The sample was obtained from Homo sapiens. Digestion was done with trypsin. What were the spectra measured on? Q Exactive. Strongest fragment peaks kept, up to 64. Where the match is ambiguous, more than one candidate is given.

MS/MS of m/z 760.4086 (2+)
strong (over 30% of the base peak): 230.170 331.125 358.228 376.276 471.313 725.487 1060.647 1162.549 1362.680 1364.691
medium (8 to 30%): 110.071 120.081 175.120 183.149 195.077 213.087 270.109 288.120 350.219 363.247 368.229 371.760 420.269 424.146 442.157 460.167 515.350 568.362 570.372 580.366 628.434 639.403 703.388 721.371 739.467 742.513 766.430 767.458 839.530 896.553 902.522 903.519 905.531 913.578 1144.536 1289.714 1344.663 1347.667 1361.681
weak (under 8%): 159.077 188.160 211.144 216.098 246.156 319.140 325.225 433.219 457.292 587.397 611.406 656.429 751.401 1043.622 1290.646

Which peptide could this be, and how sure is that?
[Acetyl]-STGGDFGNPLRK[TMT6plex]
Estimated probability: 0.99

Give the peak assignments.
120.081 [F immonium], 213.087 [b2-18], 216.098 [TGG internal], 230.170 [intact tag], 270.109 [b3-18], 288.120 [b3], 319.140 [FGN internal], 331.125 [TGGD internal], 376.276 [y1], 442.157 [b5-18], 457.292 [y6^2], 460.167 [b5], 515.350 [y2-17], 628.434 [y3-17], 725.487 [y4-17], 742.513 [y4], 751.401 [parent-18^2], 839.530 [y5-17], 896.553 [y6-17], 913.578 [y6], 1043.622 [y7-17], 1060.647 [y7], 1144.536 [b11], 1289.714 [y10]

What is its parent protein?
Ras-related protein Rab-6A (RAB6A, P20340), residues 2 to 13.

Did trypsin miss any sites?
missed=1; after R11.

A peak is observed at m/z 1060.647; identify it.
m/z 1060.647, ion y7, the last 7 residues (FGNPLRK), charge 1+.